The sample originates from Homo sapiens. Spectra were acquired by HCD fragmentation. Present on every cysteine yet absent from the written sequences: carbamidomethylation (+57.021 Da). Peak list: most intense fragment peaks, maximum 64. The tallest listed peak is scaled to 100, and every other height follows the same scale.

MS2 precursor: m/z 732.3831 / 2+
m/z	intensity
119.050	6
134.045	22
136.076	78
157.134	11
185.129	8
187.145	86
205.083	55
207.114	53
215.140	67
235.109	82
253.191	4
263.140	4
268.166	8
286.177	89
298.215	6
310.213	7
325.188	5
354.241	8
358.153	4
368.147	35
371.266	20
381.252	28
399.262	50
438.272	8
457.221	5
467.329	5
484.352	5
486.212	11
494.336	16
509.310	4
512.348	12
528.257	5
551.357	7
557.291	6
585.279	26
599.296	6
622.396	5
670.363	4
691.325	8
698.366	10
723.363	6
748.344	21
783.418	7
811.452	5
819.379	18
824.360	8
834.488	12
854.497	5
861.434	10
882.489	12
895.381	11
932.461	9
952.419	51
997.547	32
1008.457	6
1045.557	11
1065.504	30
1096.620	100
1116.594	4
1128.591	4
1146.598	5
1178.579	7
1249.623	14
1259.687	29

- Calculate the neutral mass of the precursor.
  1462.752 Da, from (m/z − 1.00728) × 2.

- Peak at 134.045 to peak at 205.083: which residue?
  That is a gap of 71.038, so it matches alanine (A) (residue mass 71.037).

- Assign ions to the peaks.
  134.05 y1 | 136.08 imm. Y | 157.13 IA-CO internal | 185.13 IA internal | 187.15 a2 | 205.08 y2 | 207.11 YA-CO internal | 215.14 b2 | 235.11 YA internal | 263.14 YV internal | 268.17 b3-H2O | 286.18 b3 | 298.22 IAI internal | 358.15 GHY internal | 368.15 y3 | 371.27 a4 | 381.25 b4-H2O | 399.26 b4 | 457.22 GHYV internal | 484.35 a5 | 494.34 b5-H2O | 512.35 b5 | 551.36 b6-H2O | 622.40 b7-H2O | 824.36 y7 | 834.49 b9 | 952.42 y9 | 997.55 b10 | 1065.50 y10 | 1096.62 b11 | 1178.58 y11 | 1249.62 y12 | 1259.69 b12

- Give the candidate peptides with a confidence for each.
  - TIAILGAGHYVYAD | very strong

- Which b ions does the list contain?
  b2, b3, b4, b5, b9, b10, b11 and b12.